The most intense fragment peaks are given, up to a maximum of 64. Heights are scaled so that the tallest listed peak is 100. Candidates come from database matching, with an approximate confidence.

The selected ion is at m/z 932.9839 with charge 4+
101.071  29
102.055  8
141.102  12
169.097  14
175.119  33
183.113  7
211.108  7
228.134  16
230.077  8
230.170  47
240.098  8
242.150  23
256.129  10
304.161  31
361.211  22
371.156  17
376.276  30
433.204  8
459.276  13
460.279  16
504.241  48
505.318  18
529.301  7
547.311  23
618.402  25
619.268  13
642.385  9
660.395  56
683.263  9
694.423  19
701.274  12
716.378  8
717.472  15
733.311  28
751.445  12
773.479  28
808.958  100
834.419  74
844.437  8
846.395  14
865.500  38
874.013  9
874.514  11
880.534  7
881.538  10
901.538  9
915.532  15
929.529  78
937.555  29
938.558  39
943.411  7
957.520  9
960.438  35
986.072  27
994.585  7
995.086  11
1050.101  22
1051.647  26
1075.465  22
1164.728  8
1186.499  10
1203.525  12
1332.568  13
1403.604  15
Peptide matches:
1. [TMT6plex]-MVSLLQEK[TMT6plex]NDLQLQVQAEQDNLNDAEER: 0.99
Mods: a TMT 6/10/11-plex tag on the N-terminus and a TMT 6/10/11-plex tag on K8; Chemical formula: C151[13C]8H264N42[15N]2O56S; Calculated mass: 3727.9093 Da; Precursor mass error: -0.7 ppm; Protein: Myosin-6 (Myh6, Q02566); Position in protein: 879-906; Observed mass: 3727.906 Da; Residues the ladder does not order: E7-K8, V15-Q16
Labelled peaks: {"101.071": "imm(Q)", "102.055": "imm(E)", "175.119": "y1+", "228.134": "internal-QV", "230.077": "internal-ND", "230.170": "intact tag", "242.150": "internal-LQ", "304.161": "y2+", "361.211": "b1+", "433.204": "y3+", "460.279": "b2+", "504.241": "y4+", "529.301": "b3-H2O+", "547.311": "b3+", "619.268": "y5+", "642.385": "b4-H2O+", "660.395": "b4+", "694.423": "b8++", "716.378": "internal-EK[TMT6plex]ND", "733.311": "y6+", "751.445": "b9++", "773.479": "b5+", "808.958": "b10++", "846.395": "y7+", "865.500": "b11++", "901.538": "b6+", "929.529": "b12++", "943.411": "y8-NH3+", "960.438": "y8+", "986.072": "b13++", "1050.101": "b14++", "1075.465": "y9+", "1186.499": "y10-NH3+", "1203.525": "y10+", "1332.568": "y11+", "1403.604": "y12+"}

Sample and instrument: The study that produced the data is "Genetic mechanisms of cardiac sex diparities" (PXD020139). Source organism: Mus musculus. The study examines sex differences in mouse heart proteomes across the genetically diverse Collaborative Cross founder strains, in four core genotypes mice separating hormonal from chromosomal effects, and in embryonic day 9.5 hearts. Adult hearts were quantified with TMT 10-plex sets mixing sexes and strains or genotypes; embryonic hearts were analysed label-free. Experimental condition: material: heart; mixed conditions: sexes and strains or genotypes in one TMT set; fraction: 3. The proteins had been digested by trypsin. Acquisition details: instrument Q Exactive HF, fragmentation HCD.